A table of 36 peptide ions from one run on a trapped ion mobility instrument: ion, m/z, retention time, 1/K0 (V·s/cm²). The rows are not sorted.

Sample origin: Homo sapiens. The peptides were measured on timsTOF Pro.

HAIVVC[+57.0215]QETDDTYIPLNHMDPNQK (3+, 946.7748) RT 55.6 min; 1/K0 = 1.051
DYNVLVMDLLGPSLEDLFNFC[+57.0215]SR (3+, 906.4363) RT 114.6 min; 1/K0 = 0.995
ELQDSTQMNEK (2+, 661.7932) RT 23.2 min; 1/K0 = 0.960
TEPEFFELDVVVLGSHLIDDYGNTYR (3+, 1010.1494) RT 107.3 min; 1/K0 = 1.054
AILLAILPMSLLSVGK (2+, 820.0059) RT 110.3 min; 1/K0 = 1.091
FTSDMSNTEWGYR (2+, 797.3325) RT 50.8 min; 1/K0 = 1.031
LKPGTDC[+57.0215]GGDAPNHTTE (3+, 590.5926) RT 20.8 min; 1/K0 = 0.818
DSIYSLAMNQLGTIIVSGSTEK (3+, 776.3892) RT 103.8 min; 1/K0 = 0.920
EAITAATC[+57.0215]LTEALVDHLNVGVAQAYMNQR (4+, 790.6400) RT 102.3 min; 1/K0 = 1.032
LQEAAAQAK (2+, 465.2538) RT 11.1 min; 1/K0 = 0.824
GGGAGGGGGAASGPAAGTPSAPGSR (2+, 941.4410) RT 26.1 min; 1/K0 = 1.089
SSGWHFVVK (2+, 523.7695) RT 39.3 min; 1/K0 = 0.861
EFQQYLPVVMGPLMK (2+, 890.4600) RT 92.4 min; 1/K0 = 1.122
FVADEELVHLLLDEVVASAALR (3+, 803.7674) RT 111.2 min; 1/K0 = 0.957
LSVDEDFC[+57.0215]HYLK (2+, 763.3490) RT 60.2 min; 1/K0 = 1.087
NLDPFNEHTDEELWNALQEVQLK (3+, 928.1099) RT 100.1 min; 1/K0 = 1.013
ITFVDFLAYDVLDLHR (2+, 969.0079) RT 107.0 min; 1/K0 = 1.233
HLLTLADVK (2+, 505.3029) RT 44.0 min; 1/K0 = 0.884
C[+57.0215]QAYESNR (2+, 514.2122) RT 1.0 min; 1/K0 = 0.846
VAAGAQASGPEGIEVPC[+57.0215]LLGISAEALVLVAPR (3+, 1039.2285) RT 110.5 min; 1/K0 = 1.272
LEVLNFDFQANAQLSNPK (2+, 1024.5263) RT 82.3 min; 1/K0 = 1.235
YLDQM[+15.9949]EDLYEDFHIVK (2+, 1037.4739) RT 69.7 min; 1/K0 = 1.220
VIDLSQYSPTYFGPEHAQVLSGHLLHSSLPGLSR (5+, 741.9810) RT 84.5 min; 1/K0 = 1.017
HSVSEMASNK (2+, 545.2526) RT 9.8 min; 1/K0 = 0.858
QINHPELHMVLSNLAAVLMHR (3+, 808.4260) RT 87.3 min; 1/K0 = 1.076
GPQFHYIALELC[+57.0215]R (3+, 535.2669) RT 62.1 min; 1/K0 = 0.780
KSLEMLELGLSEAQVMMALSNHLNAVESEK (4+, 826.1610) RT 103.1 min; 1/K0 = 1.064
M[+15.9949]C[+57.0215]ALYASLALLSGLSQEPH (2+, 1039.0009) RT 100.3 min; 1/K0 = 1.321
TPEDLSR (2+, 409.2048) RT 17.1 min; 1/K0 = 0.775
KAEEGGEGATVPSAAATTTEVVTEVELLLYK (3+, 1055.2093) RT 106.3 min; 1/K0 = 1.097
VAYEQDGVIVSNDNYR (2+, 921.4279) RT 46.4 min; 1/K0 = 1.102
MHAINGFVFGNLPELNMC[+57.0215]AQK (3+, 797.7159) RT 83.3 min; 1/K0 = 0.969
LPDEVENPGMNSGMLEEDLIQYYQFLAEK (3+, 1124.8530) RT 107.2 min; 1/K0 = 1.144
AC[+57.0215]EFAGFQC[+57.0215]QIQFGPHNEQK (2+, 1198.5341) RT 59.7 min; 1/K0 = 1.289
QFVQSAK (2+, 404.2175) RT 12.9 min; 1/K0 = 0.786
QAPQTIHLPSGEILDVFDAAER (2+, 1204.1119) RT 86.7 min; 1/K0 = 1.336